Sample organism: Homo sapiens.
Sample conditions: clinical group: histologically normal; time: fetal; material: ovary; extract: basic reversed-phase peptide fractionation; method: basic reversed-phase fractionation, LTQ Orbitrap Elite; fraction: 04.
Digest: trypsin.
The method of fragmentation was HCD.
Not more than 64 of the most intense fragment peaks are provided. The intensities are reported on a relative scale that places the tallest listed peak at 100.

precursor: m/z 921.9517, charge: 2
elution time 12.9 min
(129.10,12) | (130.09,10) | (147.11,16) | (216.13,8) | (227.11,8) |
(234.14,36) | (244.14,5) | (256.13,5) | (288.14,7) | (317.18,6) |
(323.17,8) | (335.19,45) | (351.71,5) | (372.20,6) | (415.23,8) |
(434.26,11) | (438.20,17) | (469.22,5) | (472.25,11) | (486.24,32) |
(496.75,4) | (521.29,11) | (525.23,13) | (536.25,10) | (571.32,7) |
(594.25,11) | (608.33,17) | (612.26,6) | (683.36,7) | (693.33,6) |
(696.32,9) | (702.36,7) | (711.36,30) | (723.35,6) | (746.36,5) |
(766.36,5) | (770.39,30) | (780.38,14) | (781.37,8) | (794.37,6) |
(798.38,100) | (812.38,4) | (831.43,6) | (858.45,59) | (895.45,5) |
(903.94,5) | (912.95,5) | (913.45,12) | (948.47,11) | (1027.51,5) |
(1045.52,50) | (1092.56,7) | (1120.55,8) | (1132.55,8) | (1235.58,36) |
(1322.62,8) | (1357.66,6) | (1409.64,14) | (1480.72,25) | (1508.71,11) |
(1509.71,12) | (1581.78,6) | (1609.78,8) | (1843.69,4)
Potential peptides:
- SRQNPQSPPQDSSVTSK (very high)
Calculated mass: 1841.8868 Da
Error: +1.1 ppm
Matched intensity: 79%
Cleavages seen: 14 of 16
Protein: Protein deacetylase HDAC6 (HDAC6, Q9UBN7)
Neutral mass: 1841.889 Da
Order not shown by the fragments: S1-R2, P5-Q6
Fragment annotation:
ion	m/z
y_1-18	129.10
y_1-17	130.09
y_1	147.11
y_2-18	216.13
b_2-17	227.11
y_2	234.14
b_2	244.14
y_3-18	317.18
PPQ internal	323.17
y_3	335.19
b_3	372.20
y_4	434.26
PPQD internal	438.20
b_4-17	469.22
b_4	486.24
b_9(2+)	496.75
y_5	521.29
PPQDS internal	525.23
y_6	608.33
PPQDSS internal	612.26
a_6	683.36
b_13-18(2+)	696.32
b_6	711.36
y_7	723.35
a_7	770.39
b_7-18	780.38
b_7-17	781.37
b_7	798.38
b_8	895.45
precursor-18(2+)	912.95
precursor-17(2+)	913.45
y_9	948.47
y_10-18	1027.51
y_10	1045.52
a_10	1092.56
b_10	1120.55
y_11	1132.55
b_11	1235.58
b_12	1322.62
y_13	1357.66
b_13	1409.64
a_14	1480.72
b_14	1508.71
b_14+i	1509.71